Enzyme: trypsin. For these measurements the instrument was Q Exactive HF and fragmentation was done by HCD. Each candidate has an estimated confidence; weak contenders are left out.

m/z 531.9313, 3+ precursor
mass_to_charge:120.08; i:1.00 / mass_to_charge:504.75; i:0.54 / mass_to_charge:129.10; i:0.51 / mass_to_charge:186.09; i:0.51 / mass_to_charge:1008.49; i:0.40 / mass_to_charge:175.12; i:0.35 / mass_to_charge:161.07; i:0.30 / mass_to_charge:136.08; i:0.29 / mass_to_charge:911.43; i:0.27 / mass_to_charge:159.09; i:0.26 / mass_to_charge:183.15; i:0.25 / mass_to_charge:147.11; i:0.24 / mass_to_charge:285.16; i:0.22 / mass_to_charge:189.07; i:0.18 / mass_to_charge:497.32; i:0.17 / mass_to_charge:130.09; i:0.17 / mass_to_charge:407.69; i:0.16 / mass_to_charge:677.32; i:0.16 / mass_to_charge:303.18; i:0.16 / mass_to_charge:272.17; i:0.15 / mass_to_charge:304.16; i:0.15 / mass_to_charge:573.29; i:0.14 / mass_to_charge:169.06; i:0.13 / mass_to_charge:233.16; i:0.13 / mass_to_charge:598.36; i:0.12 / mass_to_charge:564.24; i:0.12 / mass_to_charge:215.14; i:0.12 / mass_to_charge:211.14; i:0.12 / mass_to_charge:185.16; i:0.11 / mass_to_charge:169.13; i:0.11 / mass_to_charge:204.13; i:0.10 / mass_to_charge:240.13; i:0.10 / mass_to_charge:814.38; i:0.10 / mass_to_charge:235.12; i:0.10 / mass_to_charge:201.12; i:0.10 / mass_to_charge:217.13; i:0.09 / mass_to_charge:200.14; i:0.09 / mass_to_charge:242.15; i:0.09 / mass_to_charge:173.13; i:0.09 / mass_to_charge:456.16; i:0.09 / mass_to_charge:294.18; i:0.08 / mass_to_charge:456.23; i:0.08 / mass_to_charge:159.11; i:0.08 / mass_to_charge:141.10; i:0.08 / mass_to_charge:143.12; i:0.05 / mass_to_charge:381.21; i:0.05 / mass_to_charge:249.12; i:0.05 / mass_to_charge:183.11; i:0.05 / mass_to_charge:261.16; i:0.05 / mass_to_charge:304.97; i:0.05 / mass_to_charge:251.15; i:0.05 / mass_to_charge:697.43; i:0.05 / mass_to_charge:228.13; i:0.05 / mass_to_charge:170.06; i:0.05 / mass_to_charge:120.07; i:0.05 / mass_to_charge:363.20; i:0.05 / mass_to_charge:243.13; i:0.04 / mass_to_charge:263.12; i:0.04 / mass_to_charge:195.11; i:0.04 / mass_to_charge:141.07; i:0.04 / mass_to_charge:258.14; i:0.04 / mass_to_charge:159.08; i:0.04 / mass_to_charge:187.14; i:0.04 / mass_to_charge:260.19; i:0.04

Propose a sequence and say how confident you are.
GMGQVLPPHLMEER
How sure: 99%
Runners-up: nothing close

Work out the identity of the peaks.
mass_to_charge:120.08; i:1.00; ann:unassigned / mass_to_charge:504.75; i:0.54; ann:y(8) 2+ / mass_to_charge:129.10; i:0.51; ann:unassigned / mass_to_charge:186.09; i:0.51; ann:unassigned / mass_to_charge:1008.49; i:0.40; ann:y(8) / mass_to_charge:175.12; i:0.35; ann:y(1) / mass_to_charge:161.07; i:0.30; ann:a(2) / mass_to_charge:136.08; i:0.29; ann:unassigned / mass_to_charge:911.43; i:0.27; ann:y(7) / mass_to_charge:159.09; i:0.26; ann:unassigned / mass_to_charge:183.15; i:0.25; ann:unassigned / mass_to_charge:147.11; i:0.24; ann:unassigned / mass_to_charge:285.16; i:0.22; ann:internal GQV / mass_to_charge:189.07; i:0.18; ann:b(2) / mass_to_charge:497.32; i:0.17; ann:unassigned / mass_to_charge:130.09; i:0.17; ann:unassigned / mass_to_charge:407.69; i:0.16; ann:y(6) 2+ / mass_to_charge:677.32; i:0.16; ann:y(5) / mass_to_charge:303.18; i:0.16; ann:unassigned / mass_to_charge:272.17; i:0.15; ann:unassigned / mass_to_charge:304.16; i:0.15; ann:y(2) / mass_to_charge:573.29; i:0.14; ann:unassigned / mass_to_charge:169.06; i:0.13; ann:unassigned / mass_to_charge:233.16; i:0.13; ann:unassigned / mass_to_charge:598.36; i:0.12; ann:unassigned / mass_to_charge:564.24; i:0.12; ann:y(4) / mass_to_charge:215.14; i:0.12; ann:unassigned / mass_to_charge:211.14; i:0.12; ann:unassigned / mass_to_charge:185.16; i:0.11; ann:unassigned / mass_to_charge:169.13; i:0.11; ann:unassigned / mass_to_charge:204.13; i:0.10; ann:unassigned / mass_to_charge:240.13; i:0.10; ann:unassigned / mass_to_charge:814.38; i:0.10; ann:y(6) / mass_to_charge:235.12; i:0.10; ann:unassigned / mass_to_charge:201.12; i:0.10; ann:unassigned / mass_to_charge:217.13; i:0.09; ann:unassigned / mass_to_charge:200.14; i:0.09; ann:unassigned / mass_to_charge:242.15; i:0.09; ann:unassigned / mass_to_charge:173.13; i:0.09; ann:unassigned / mass_to_charge:456.16; i:0.09; ann:unassigned / mass_to_charge:294.18; i:0.08; ann:unassigned / mass_to_charge:456.23; i:0.08; ann:y(7) 2+ / mass_to_charge:159.11; i:0.08; ann:unassigned / mass_to_charge:141.10; i:0.08; ann:unassigned / mass_to_charge:143.12; i:0.05; ann:unassigned / mass_to_charge:381.21; i:0.05; ann:unassigned / mass_to_charge:249.12; i:0.05; ann:unassigned / mass_to_charge:183.11; i:0.05; ann:unassigned / mass_to_charge:261.16; i:0.05; ann:unassigned / mass_to_charge:304.97; i:0.05; ann:unassigned / mass_to_charge:251.15; i:0.05; ann:unassigned / mass_to_charge:697.43; i:0.05; ann:unassigned / mass_to_charge:228.13; i:0.05; ann:unassigned / mass_to_charge:170.06; i:0.05; ann:unassigned / mass_to_charge:120.07; i:0.05; ann:unassigned / mass_to_charge:363.20; i:0.05; ann:unassigned / mass_to_charge:243.13; i:0.04; ann:unassigned / mass_to_charge:263.12; i:0.04; ann:unassigned / mass_to_charge:195.11; i:0.04; ann:unassigned / mass_to_charge:141.07; i:0.04; ann:unassigned / mass_to_charge:258.14; i:0.04; ann:unassigned / mass_to_charge:159.08; i:0.04; ann:unassigned / mass_to_charge:187.14; i:0.04; ann:unassigned / mass_to_charge:260.19; i:0.04; ann:unassigned

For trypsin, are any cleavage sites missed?
No missed sites.

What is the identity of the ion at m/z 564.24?
The ion observed at m/z 564.24 is y(4). It represents the last 4 residues (MEER), charge 1+.

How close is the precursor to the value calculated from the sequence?
The theoretical value, m/z 531.9340, yields a relative error of -5.2 ppm.